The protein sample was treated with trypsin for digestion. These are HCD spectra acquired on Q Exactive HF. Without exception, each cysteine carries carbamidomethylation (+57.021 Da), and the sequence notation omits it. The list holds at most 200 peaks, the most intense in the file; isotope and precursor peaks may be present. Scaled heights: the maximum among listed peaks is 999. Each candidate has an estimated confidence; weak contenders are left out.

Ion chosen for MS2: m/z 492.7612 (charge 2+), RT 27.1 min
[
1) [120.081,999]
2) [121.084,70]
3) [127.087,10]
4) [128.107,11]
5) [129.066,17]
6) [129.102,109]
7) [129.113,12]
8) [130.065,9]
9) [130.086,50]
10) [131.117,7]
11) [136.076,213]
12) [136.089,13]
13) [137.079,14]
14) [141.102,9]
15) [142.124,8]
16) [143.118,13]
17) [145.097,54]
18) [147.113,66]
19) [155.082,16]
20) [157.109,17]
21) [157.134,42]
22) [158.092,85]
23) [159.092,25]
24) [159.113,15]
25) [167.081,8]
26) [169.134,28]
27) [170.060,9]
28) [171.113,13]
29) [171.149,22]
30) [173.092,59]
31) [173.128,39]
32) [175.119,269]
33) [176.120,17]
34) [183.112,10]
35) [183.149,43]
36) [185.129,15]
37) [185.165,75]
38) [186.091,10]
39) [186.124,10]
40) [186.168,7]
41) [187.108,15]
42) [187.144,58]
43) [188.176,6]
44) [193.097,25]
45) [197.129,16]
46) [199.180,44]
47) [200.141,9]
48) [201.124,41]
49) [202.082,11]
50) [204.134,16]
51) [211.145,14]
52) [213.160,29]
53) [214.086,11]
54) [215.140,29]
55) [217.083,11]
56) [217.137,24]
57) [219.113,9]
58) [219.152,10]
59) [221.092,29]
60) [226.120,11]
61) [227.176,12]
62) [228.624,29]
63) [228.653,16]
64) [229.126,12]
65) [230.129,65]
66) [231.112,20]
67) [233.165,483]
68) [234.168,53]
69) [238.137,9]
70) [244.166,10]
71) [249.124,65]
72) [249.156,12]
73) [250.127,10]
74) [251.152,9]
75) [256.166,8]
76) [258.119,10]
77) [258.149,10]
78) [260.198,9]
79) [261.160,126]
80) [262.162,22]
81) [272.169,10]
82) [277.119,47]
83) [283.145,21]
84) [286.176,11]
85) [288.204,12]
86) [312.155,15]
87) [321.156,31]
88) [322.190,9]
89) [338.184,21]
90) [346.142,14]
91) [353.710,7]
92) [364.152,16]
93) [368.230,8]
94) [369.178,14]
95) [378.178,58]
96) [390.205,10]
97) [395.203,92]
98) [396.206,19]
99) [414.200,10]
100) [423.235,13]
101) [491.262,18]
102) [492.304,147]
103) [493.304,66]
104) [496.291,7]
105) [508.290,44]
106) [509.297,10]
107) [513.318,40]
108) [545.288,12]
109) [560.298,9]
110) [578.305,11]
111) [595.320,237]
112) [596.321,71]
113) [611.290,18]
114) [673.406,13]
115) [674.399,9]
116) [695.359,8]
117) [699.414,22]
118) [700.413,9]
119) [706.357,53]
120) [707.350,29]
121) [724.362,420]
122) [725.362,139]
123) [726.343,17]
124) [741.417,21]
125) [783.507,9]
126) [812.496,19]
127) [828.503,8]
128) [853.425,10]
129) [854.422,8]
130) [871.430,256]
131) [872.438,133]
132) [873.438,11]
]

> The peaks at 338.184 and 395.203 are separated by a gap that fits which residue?
Here the gap is 57.019, a match for glycine (G) with its residue mass of 57.021.

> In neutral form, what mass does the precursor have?
983.508 Da, found by subtracting 1.00728 from the m/z and multiplying the difference by 2.

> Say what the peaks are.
{"175.119": "y1+ +R", "338.184": "y2+ +Y", "395.203": "y3+ +G", "508.290": "y4+ +L", "595.320": "y5+ +S", "724.362": "y6+ +E", "871.430": "y7+ +F", "261.160": "b2+ +IF", "390.205": "b3+ +E", "157.109": "y1-H2O+", "158.092": "y1-NH3+", "321.156": "y2-NH3+", "378.178": "y3-NH3+", "706.357": "y6-H2O+", "853.425": "y7-H2O+", "233.165": "a2+", "143.118": "int LG-CO", "171.113": "int LG", "173.128": "int SL-CO", "183.112": "int SL-H2O", "193.097": "int GY-CO", "201.124": "int SL", "217.083": "int ES", "221.092": "int GY", "249.124": "int FE-CO", "277.119": "int FE", "346.142": "int FES-H2O", "364.152": "int FES", "120.081": "immonium F", "129.113": "immonium R", "136.076": "immonium Y", "121.084": "immonium F M+1", "137.079": "immonium Y M+1", "176.120": "y1+ M+1", "234.168": "a2+ M+1", "250.127": "int FE-CO M+1", "262.162": "b2+ M+1", "396.206": "y3+ M+1", "509.297": "y4+ M+1", "596.321": "y5+ M+1", "725.362": "y6+ M+1", "854.422": "y7-H2O+ M+1", "872.438": "y7+ M+1", "873.438": "y7+ M+2"}

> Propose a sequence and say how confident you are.
#1 IFESLGYR, firm, 99%

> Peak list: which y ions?
y1, y2, y3, y4, y5, y6 and y7.